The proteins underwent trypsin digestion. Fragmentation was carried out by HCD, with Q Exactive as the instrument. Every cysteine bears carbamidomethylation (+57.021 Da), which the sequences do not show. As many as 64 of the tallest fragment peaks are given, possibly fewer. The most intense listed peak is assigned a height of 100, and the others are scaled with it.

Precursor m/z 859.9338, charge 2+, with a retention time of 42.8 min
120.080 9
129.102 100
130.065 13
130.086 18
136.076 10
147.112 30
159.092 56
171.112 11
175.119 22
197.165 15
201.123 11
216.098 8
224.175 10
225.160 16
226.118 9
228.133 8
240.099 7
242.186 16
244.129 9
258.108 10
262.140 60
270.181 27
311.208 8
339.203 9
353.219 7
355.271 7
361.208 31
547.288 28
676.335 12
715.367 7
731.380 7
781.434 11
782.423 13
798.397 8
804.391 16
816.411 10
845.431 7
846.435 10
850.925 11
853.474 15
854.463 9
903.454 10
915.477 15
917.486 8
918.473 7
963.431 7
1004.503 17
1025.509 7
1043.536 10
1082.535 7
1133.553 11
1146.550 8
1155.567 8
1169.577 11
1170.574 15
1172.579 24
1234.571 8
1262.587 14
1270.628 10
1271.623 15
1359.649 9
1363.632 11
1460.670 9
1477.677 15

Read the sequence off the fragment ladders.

Taking the precursor at m/z 859.9338 with its charge of 2+, we get a neutral mass of 1717.853 Da.

y ladder (C-terminus first), start = water + proton (19.018):
y1 147.112: +128.094 = K
y2 262.140: +115.028 = D
y3 361.208: +99.068 = V
y4 547.288: +186.080 = W
y5 676.335: +129.047 = E
y6 804.391: +128.056 = Q
y7 903.454: +99.063 = V
y8 1004.503: +101.049 = T
y9 1133.553: +129.050 = E
y10 1262.587: +129.034 = E
y11 1363.632: +101.045 = T
y12 1477.677: +114.045 = N
Last y ion to MH+: 241.18 = possibly K + L/I

Reading the b ions from the N-terminus, with a proton (1.007) as the start:
b2 242.186: +241.179 = possibly K + L/I
b? 715.367: +473.181 = a gap of unknown composition
b? 816.411: +101.044 = T
b? 915.477: +99.066 = V
b? 1043.536: +128.059 = Q
b? 1172.579: +129.043 = E

Reading, N- to C-terminus: [241.179 Da]NTEETVQEWVDK (unresolved stretches are given as masses).

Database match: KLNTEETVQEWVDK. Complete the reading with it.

KL weighs 241.179, for the gap of 241.179.
The peptide's calculated mass is 1717.852 Da.

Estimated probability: 0.99
Explained peaks:
129.10,y1-H2O
130.09,y1-NH3
147.11,y1
159.09,W immonium
201.12,int TV
216.10,int NT
224.18,b2-H2O
225.16,b2-NH3
228.13,int LN
240.10,int QE-H2O
242.19,b2
244.13,y2-H2O
258.11,int QE
262.14,y2
339.20,b3-NH3
361.21,y3
547.29,y4
676.34,y5
715.37,b6
798.40,b7-H2O
804.39,y6
816.41,b7
850.93,prec-H2O++
903.45,y7
915.48,b8
1004.50,y8
1043.54,b9
1133.55,y9
1172.58,b10
1262.59,y10
1363.63,y11
1477.68,y12